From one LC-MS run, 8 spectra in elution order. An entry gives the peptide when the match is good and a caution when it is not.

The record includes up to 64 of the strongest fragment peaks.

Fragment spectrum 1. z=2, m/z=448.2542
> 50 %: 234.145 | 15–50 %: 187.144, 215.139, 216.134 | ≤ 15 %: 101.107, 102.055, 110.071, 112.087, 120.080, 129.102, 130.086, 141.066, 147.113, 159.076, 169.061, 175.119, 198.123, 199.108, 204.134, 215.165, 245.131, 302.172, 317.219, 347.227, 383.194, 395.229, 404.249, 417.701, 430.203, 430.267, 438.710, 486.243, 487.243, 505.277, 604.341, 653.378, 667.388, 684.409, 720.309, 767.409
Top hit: unknown

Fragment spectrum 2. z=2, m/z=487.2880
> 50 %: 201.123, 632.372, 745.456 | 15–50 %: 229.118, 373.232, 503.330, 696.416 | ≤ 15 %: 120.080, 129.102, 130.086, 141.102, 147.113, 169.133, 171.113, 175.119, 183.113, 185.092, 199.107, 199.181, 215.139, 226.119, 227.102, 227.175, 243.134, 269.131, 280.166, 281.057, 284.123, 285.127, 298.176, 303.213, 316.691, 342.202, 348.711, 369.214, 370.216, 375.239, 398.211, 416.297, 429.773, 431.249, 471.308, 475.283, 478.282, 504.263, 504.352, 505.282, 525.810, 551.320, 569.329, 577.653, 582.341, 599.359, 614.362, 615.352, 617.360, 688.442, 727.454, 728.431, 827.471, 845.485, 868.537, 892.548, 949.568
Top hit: DLIESIRK (confidence 0.99)
Peaks accounted for: 147.113 is y(1), 303.213 is y(2), 416.297 is y(3), 503.330 is y(4), 632.372 is y(5), 316.691 is y(5)²⁺, 745.456 is y(6), 373.232 is y(6)²⁺, 429.773 is y(7)²⁺, 229.118 is b(2), 342.202 is b(3), 129.102 is y(1)-H2O, 130.086 is y(1)-NH3, 614.362 is y(5)-H2O, 728.431 is y(6)-NH3, 201.123 is a(2), 478.282 is p-H2O²⁺, 199.181 is int(LI-CO), 215.139 is int(IE-CO), 227.175 is int(LI), 243.134 is int(IE)

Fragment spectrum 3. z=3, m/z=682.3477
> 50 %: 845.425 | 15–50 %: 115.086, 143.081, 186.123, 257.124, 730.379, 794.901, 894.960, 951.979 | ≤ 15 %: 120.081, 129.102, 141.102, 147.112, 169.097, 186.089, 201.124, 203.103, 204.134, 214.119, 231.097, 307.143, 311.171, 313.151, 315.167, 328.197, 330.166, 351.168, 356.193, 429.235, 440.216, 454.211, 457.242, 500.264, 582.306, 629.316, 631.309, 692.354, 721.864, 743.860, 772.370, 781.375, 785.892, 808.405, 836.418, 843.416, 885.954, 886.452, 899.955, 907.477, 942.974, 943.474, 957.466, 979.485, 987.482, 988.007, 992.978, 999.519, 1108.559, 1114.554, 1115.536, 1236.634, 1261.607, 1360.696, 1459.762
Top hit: AANVTEVVFDRGGFKFCGK (confidence 0.99)
Peaks accounted for: 147.112 is y(1), 204.134 is y(2), 307.143 is y(3), 454.211 is y(4), 582.306 is y(5), 843.416 is y(8), 999.519 is y(9), 500.264 is y(9)²⁺, 1114.554 is y(10), 1261.607 is y(11), 631.309 is y(11)²⁺, 1459.762 is y(13), 730.379 is y(13)²⁺, 794.901 is y(14)²⁺, 845.425 is y(15)²⁺, 894.960 is y(16)²⁺, 951.979 is y(17)²⁺, 143.081 is b(2), 257.124 is b(3), 356.193 is b(4), 457.242 is b(5), 129.102 is y(1)-H2O, 186.123 is y(2)-H2O, 721.864 is y(13)-NH3²⁺, 785.892 is y(14)-H2O²⁺, 836.418 is y(15)-H2O²⁺, 885.954 is y(16)-H2O²⁺, 886.452 is y(16)-NH3²⁺, 942.974 is y(17)-H2O²⁺, 943.474 is y(17)-NH3²⁺, 440.216 is b(5)-NH3, 115.086 is a(2), 328.197 is a(4), 186.089 is int(AN), 201.124 is int(VT), 203.103 is int(TE-CO), 214.119 is int(NV), 231.097 is int(TE), 315.167 is int(NVT), 330.166 is int(VTE), 429.235 is int(VTEV), 120.081 is Imm-F

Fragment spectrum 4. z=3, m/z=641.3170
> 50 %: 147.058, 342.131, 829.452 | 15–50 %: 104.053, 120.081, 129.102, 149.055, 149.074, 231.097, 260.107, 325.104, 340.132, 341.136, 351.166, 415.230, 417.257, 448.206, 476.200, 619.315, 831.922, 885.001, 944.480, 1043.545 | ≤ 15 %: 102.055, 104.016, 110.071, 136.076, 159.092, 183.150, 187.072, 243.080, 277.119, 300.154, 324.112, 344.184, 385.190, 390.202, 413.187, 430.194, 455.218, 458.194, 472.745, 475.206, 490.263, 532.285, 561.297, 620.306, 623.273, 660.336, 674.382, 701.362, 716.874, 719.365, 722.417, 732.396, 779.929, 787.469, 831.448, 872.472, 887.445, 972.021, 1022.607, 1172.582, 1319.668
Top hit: MQTELFEVDPLSDNRK (confidence 0.99)
Peaks accounted for: 417.257 is y(3), 532.285 is y(4), 619.315 is y(5), 732.396 is y(6), 829.452 is y(7), 415.230 is y(7)²⁺, 944.480 is y(8), 472.745 is y(8)²⁺, 1043.545 is y(9), 1172.582 is y(10), 1319.668 is y(11), 660.336 is y(11)²⁺, 716.874 is y(12)²⁺, 831.922 is y(14)²⁺, 260.107 is b(2), 129.102 is y(1)-H2O, 887.445 is y(15)-NH3²⁺, 243.080 is b(2)-NH3, 344.184 is int(TEL), 390.202 is int(ELF), 430.194 is int(LSDN), 102.055 is Imm-E, 104.053 is Imm-M, 120.081 is Imm-F

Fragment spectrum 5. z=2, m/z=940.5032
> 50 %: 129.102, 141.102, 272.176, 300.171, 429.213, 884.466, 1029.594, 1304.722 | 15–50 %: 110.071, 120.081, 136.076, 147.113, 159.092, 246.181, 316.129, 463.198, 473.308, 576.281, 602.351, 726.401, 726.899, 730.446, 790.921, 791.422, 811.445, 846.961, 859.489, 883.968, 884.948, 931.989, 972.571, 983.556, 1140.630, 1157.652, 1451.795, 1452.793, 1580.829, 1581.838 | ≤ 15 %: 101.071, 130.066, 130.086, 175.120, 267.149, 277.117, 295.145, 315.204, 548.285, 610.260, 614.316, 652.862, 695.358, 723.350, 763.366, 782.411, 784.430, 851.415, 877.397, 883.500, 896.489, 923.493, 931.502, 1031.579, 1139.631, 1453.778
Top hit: IWEFFQGIEKEGGIVK (confidence 0.99)
Peaks accounted for: 147.113 is y(1), 246.181 is y(2), 473.308 is y(5), 602.351 is y(6), 730.446 is y(7), 859.489 is y(8), 972.571 is y(9), 1029.594 is y(10), 1157.652 is y(11), 1304.722 is y(12), 652.862 is y(12)²⁺, 1451.795 is y(13), 726.401 is y(13)²⁺, 1580.829 is y(14), 790.921 is y(14)²⁺, 883.968 is y(15)²⁺, 300.171 is b(2), 429.213 is b(3), 576.281 is b(4), 723.350 is b(5), 851.415 is b(6), 129.102 is y(1)-H2O, 130.086 is y(1)-NH3, 1140.630 is y(11)-NH3, 782.411 is y(14)-NH3²⁺, 272.176 is a(2), 548.285 is a(4), 695.358 is a(5), 931.502 is p-H2O²⁺, 931.989 is p-NH3²⁺, 267.149 is int(FF-CO), 277.117 is int(EF), 295.145 is int(FF), 316.129 is int(WE), 463.198 is int(WEF), 101.071 is Imm-Q, 120.081 is Imm-F, 159.092 is Imm-W, 726.899 is y(13)²⁺ iso1, 791.422 is y(14)²⁺ iso1, 1452.793 is y(13) iso1, 1581.838 is y(14) iso1

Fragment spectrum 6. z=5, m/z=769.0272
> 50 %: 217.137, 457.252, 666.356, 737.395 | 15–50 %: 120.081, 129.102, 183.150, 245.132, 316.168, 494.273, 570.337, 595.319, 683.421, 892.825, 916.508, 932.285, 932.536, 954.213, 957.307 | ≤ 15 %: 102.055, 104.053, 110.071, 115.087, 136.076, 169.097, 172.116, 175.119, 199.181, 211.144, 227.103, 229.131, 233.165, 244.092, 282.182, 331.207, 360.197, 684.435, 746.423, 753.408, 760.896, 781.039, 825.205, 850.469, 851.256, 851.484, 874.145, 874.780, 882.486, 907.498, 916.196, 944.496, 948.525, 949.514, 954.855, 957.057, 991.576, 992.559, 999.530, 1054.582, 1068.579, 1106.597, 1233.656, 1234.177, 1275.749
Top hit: MIAPIIDQLSTELAGKIKVGKVDVDANNGLAATYGVR (confidence 0.90)
Peaks accounted for: 175.119 is y(1), 331.207 is y(3), 494.273 is y(4), 595.319 is y(5), 666.356 is y(6), 737.395 is y(7), 850.469 is y(8), 907.498 is y(9), 949.514 is y(28)³⁺, 245.132 is b(2), 316.168 is b(3), 360.197 is y(7)-H2O²⁺, 217.137 is a(2), 169.097 is int(AP), 183.150 is int(PI-CO), 211.144 is int(PI), 244.092 is int(DQ), 282.182 is int(IAP), 102.055 is Imm-E, 104.053 is Imm-M, 136.076 is Imm-Y

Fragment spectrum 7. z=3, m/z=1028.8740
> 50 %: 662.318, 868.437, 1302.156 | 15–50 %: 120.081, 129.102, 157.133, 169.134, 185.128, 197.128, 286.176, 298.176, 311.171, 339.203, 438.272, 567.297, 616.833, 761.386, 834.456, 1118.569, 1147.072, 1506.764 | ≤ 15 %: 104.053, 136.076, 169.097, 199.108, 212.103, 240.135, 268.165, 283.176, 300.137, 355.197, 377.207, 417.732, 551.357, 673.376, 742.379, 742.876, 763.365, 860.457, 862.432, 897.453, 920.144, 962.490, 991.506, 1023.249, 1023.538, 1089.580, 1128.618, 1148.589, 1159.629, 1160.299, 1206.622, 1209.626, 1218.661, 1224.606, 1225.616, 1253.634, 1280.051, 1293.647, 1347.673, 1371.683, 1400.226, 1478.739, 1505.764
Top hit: AITPVPGGVGPMTIAMLMANTVKACRQQTGA (confidence 0.90)
Peaks accounted for: 763.365 is y(7), 962.490 is y(9), 1347.673 is y(13), 1478.739 is y(14), 897.453 is y(17)²⁺, 1118.569 is y(21)²⁺, 1147.072 is y(22)²⁺, 1253.634 is y(25)²⁺, 1302.156 is y(26)²⁺, 1400.226 is y(28)²⁺, 185.128 is b(2), 286.176 is b(3), 1293.647 is y(26)-NH3²⁺, 268.165 is b(3)-H2O, 157.133 is a(2), 212.103 is int(PGG), 298.176 is int(TPV), 311.171 is int(VPGG), 104.053 is Imm-M

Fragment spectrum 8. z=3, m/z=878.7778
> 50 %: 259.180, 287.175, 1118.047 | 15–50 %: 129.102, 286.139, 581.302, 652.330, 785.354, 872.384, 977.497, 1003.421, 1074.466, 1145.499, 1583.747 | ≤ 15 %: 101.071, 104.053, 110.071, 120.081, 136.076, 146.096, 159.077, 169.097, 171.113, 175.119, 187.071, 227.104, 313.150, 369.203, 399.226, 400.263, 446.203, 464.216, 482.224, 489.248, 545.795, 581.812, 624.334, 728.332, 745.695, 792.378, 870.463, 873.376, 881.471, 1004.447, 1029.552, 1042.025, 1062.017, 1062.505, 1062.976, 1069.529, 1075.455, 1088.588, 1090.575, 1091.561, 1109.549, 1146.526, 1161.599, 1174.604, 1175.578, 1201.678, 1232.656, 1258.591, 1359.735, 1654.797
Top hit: DAVLIDDMTETAGTLCAAANILKER (confidence 0.90)
Peaks accounted for: 175.119 is y(1), 1088.588 is y(10), 1201.678 is y(11), 1359.735 is y(13), 881.471 is y(17)²⁺, 1062.017 is y(20)²⁺, 187.071 is b(2), 286.139 is b(3), 399.226 is b(4), 1109.549 is y(21)-H2O²⁺, 159.077 is a(2), 104.053 is Imm-M

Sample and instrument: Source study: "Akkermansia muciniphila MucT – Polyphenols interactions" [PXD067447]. Derived from Akkermansia muciniphila ATCC BAA-835. Sample details: strain: MucT (ATCC BAA-835); material: cells; medium: basal medium; treatment: vehicle control; time: 21 h. The protein sample was treated with trypsin for digestion. These are HCD spectra acquired on Orbitrap Exploris 480.